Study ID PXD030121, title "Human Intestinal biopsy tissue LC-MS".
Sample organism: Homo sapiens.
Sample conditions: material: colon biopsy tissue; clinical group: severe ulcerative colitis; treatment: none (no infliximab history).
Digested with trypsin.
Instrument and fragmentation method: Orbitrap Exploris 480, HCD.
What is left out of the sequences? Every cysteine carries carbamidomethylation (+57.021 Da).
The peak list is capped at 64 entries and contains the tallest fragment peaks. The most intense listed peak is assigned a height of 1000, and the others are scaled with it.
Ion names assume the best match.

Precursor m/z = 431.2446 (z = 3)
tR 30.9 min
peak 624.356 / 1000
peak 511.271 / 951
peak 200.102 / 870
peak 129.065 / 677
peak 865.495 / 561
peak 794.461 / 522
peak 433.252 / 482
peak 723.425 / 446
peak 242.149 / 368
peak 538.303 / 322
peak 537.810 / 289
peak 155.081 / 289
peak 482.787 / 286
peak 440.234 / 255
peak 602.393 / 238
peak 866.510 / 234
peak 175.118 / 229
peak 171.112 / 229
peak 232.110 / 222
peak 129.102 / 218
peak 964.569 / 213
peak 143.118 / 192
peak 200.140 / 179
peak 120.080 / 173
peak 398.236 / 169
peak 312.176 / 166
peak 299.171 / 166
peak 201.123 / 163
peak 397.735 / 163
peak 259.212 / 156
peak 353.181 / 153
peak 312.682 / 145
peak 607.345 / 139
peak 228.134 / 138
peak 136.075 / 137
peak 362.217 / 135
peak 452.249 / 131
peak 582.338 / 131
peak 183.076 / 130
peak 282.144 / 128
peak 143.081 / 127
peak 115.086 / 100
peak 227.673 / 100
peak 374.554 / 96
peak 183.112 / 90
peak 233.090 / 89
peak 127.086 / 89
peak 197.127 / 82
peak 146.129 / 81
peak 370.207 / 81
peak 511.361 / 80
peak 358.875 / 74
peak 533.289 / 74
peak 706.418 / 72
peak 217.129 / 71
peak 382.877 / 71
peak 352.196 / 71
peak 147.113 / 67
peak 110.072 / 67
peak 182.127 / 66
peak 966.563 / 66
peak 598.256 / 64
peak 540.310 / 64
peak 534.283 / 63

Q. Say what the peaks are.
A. y1+ +R at 175.12 | y2+ +H at 312.18 | y3+ +Q at 440.23 | y4+ +A at 511.27 | y5+ +L at 624.36 | y5++ at 312.68 | y6+ +V at 723.43 | y6++ at 362.22 | y7+ +A at 794.46 | y7++ at 397.74 | y8+ +A at 865.50 | y8++ at 433.25 | y9+ +V at 964.57 | y9++ at 482.79 | y11++ +AQ at 582.34 | b2+ +GA at 129.07 | b3+ +A at 200.10 | y10-NH3++ at 538.30 | internal AA-CO at 115.09 | internal AA at 143.08 | internal VA-CO at 143.12 | internal VA at 171.11 | internal QV-CO at 200.14 | internal QV at 228.13 | internal VAA at 242.15 | internal AQV at 299.17 | internal AAQV at 370.21 | immonium H at 110.07

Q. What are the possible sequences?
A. GAAQVAAVLAQHR [0.99]